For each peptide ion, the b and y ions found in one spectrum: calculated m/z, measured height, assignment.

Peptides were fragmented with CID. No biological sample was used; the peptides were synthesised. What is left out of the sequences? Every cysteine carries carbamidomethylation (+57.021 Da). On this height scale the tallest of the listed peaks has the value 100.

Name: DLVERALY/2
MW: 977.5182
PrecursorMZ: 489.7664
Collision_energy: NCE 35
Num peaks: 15
182.081 48 y(1)
229.118 34 b(2)
295.165 9 y(2)
328.187 19 b(3)
342.687 4 b(6)^2+
366.202 2 y(3)
375.711 21 y(6)^2+
399.229 22 b(7)^2+
457.229 5 b(4)
522.303 8 y(4)
613.330 5 b(5)
651.346 51 y(5)
684.367 16 b(6)
750.414 53 y(6)
797.452 100 b(7)

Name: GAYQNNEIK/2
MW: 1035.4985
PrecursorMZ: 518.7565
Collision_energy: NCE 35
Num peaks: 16
260.197 7 y(2)
292.129 14 b(3)
309.166 2 y(5)^2+
373.196 2 y(6)^2+
389.239 4 y(3)
420.188 6 b(4)
454.727 100 y(7)^2+
490.246 13 y(8)^2+
503.282 22 y(4)
534.231 4 b(5)
617.325 27 y(5)
648.274 44 b(6)
745.384 25 y(6)
777.316 5 b(7)
890.400 9 b(8)
908.447 8 y(7)

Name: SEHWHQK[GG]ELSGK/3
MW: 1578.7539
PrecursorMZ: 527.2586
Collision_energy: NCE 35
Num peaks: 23
204.134 3 y(2)
217.082 9 b(2)
291.166 10 y(3)
339.143 5 b(5)^2+
354.141 17 b(3)
388.219 2 y(6)^2+
403.172 7 b(6)^2+
404.250 14 y(4)
452.248 14 y(7)^2+
520.778 14 y(8)^2+
533.293 7 y(5)
540.220 7 b(4)
588.763 7 b(8)^2+
613.817 100 y(9)^2+
645.305 7 b(9)^2+
677.279 22 b(5)
682.347 60 y(10)^2+
688.821 7 b(10)^2+
717.331 10 b(11)^2+
775.431 10 y(6)
805.338 3 b(6)
903.489 7 y(7)
1040.548 5 y(8)

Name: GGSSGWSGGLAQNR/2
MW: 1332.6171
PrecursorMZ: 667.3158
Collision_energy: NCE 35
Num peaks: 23
289.114 11 b(4)
346.136 2 b(5)
417.220 23 y(3)
488.258 46 y(4)
494.752 4 y(9)^2+
523.262 2 y(10)^2+
532.215 14 b(6)
566.778 12 y(11)^2+
601.342 28 y(5)
610.294 8 y(12)^2+
619.247 10 b(7)
638.805 1 y(13)^2+
658.363 75 y(6)
676.269 2 b(8)
715.385 64 y(7)
733.290 2 b(9)
802.417 100 y(8)
846.374 12 b(10)
917.411 9 b(11)
988.496 20 y(9)
1045.517 25 y(10)
1132.549 1 y(11)
1159.513 3 b(13)

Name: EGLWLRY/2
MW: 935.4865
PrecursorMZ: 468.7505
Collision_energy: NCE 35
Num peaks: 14
182.081 16 y(1)
187.071 15 b(2)
300.155 16 b(3)
319.176 5 y(4)^2+
338.182 60 y(2)
375.719 10 y(5)^2+
378.214 11 b(6)^2+
404.229 1 y(6)^2+
451.266 100 y(3)
486.235 3 b(4)
599.319 2 b(5)
637.346 24 y(4)
750.430 1 y(5)
755.420 8 b(6)

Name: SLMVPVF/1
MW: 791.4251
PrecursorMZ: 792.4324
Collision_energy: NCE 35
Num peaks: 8
265.155 2 y(2)
332.164 6 b(3)
362.207 100 y(3)
431.232 13 b(4)
461.276 6 y(4)
528.285 3 b(5)
592.316 4 y(5)
627.353 18 b(6)

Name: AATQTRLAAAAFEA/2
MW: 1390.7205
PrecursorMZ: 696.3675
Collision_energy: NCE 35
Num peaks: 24
219.098 1 y(2)
366.166 6 y(3)
437.203 8 y(4)
460.253 1 y(9)^2+
478.270 6 b(10)^2+
508.240 9 y(5)
510.777 6 y(10)^2+
513.788 7 b(11)^2+
574.807 2 y(11)^2+
579.277 13 y(6)
587.322 11 b(12)^2+
625.330 11 y(12)^2+
629.337 9 b(6)
650.314 11 y(7)
651.844 100 b(13)^2+
660.849 25 y(13)^2+
742.421 7 b(7)
763.398 3 y(8)
813.458 16 b(8)
884.495 16 b(9)
919.500 2 y(9)
955.532 30 b(10)
1026.569 19 b(11)
1173.637 8 b(12)

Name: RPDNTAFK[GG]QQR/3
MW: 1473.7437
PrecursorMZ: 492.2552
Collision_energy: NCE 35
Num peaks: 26
175.119 8 y(1)
216.122 2 y(3)^2+
254.161 6 b(2)
292.643 8 b(5)^2+
303.178 26 y(2)
328.162 17 b(6)^2+
337.191 32 y(4)^2+
369.188 9 b(3)
401.696 9 b(7)^2+
410.725 100 y(5)^2+
431.236 64 y(3)
446.243 12 y(6)^2+
483.231 10 b(4)
522.765 26 b(8)^2+
553.789 7 y(8)^2+
584.279 38 b(5)
586.794 12 b(9)^2+
611.302 6 y(9)^2+
650.823 10 b(10)^2+
655.316 77 b(6)
659.829 4 y(10)^2+
673.374 43 y(4)
802.384 30 b(7)
820.442 57 y(5)
891.480 3 y(6)
1044.522 1 b(8)

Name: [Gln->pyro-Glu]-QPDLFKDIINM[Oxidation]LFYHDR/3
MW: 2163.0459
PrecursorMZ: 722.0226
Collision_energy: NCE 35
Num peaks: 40
214.106 1 y(3)^2+
290.146 5 y(2)
295.638 9 y(4)^2+
324.119 10 b(3)
356.687 3 b(6)^2+
369.172 7 y(5)^2+
414.200 2 b(7)^2+
425.714 6 y(6)^2+
427.205 19 y(3)
437.203 16 b(4)
470.742 7 b(8)^2+
499.232 12 y(7)^2+
527.284 5 b(9)^2+
556.253 22 y(8)^2+
584.271 21 b(5)
590.268 54 y(4)
612.795 6 y(9)^2+
657.824 100 b(11)^2+
669.337 13 y(10)^2+
712.366 40 b(6)
714.366 14 b(12)^2+
726.851 3 y(11)^2+
737.337 63 y(5)
790.898 14 y(12)^2+
827.393 13 b(7)
850.421 30 y(6)
864.432 22 y(13)^2+
869.431 5 b(14)^2+
920.974 1 y(14)^2+
937.961 8 b(15)^2+
940.477 30 b(8)
978.488 5 y(15)^2+
995.474 14 b(16)^2+
997.456 9 y(7)
1027.014 7 y(16)^2+
1053.562 16 b(9)
1111.499 7 y(8)
1167.604 8 b(10)
1314.640 7 b(11)
1427.724 3 b(12)

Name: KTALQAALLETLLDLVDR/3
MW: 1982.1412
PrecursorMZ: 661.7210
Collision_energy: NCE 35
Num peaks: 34
271.668 4 b(5)^2+
290.146 31 y(2)
301.187 1 b(3)
342.706 4 b(7)^2+
389.214 41 y(3)
399.248 6 b(8)^2+
414.271 9 b(4)
422.250 2 y(7)^2+
455.790 4 b(9)^2+
472.774 9 y(8)^2+
502.298 28 y(4)
520.311 8 b(10)^2+
537.295 5 y(9)^2+
542.330 9 b(5)
570.835 25 b(11)^2+
613.367 18 b(6)
617.325 100 y(5)
627.377 58 b(12)^2+
650.380 31 y(11)^2+
684.404 49 b(7)
730.409 99 y(6)
741.432 45 b(14)^2+
785.446 2 y(14)^2+
797.488 35 b(8)
843.493 11 y(7)
847.509 68 b(16)^2+
877.507 4 y(16)^2+
905.022 26 b(17)^2+
910.572 8 b(9)
928.030 4 y(17)^2+
944.541 11 y(8)
1039.615 6 b(10)
1073.584 5 y(9)
1140.662 5 b(11)

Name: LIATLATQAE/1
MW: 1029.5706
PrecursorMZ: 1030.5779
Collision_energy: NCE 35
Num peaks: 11
399.260 4 b(4)
448.204 2 y(4)
512.344 6 b(5)
519.241 5 y(5)
583.381 22 b(6)
632.325 5 y(6)
684.429 17 b(7)
733.373 12 y(7)
804.410 11 y(8)
812.488 74 b(8)
883.525 100 b(9)